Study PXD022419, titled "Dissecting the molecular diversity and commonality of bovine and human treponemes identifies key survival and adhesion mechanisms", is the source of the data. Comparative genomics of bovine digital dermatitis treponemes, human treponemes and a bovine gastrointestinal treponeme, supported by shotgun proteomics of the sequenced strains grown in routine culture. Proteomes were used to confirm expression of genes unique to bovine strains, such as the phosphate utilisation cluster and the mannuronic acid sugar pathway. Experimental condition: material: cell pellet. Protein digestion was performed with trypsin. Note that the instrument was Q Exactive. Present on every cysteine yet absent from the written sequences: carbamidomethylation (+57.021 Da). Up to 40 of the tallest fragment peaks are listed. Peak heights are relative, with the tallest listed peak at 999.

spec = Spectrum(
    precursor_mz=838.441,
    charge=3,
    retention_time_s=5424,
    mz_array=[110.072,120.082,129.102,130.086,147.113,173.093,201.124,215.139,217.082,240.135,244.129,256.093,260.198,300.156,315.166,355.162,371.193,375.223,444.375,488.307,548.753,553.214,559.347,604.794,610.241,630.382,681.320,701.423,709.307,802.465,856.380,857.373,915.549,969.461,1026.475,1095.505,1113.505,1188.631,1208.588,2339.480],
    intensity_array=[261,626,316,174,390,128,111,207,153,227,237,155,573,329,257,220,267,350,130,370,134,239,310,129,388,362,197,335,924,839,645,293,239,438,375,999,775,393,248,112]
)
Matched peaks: 147.113 (y1+); 260.198 (y2+); 375.223 (y3+); 488.307 (y4+); 559.347 (y5+); 630.382 (y6+); 701.423 (y7+); 802.465 (y8+); 915.549 (y9+); 1188.631 (y12+); 553.214 (b4+); 610.241 (b5+); 709.307 (b6+); 355.162 (b6++); 856.380 (b7+); 969.461 (b8+); 1026.475 (b9+); 1113.505 (b10+); 129.102 (y1-H2O+); 130.086 (y1-NH3+); 1095.505 (b10-H2O+); 548.753 (b10-NH3++); 1208.588 (b11-H2O+); 604.794 (b11-H2O++); 173.093 (internal TA); 201.124 (internal SI); 215.139 (internal IT); 217.082 (internal SE); 244.129 (internal VGS); 300.156 (internal ALD); 315.166 (internal TAAA); 371.193 (internal AALD); 110.072 (Imm-H); 120.082 (Imm-F)
Top candidate: DWNHGVFLGSIVGSEITAAALDLK - 0.99
Mods: none; Calculated mass: 2512.2962 Da; Bond coverage: 17 of 23; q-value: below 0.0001; From protein: Phosphoenolpyruvate carboxykinase [GTP] (pckG, A0AA87NJW4)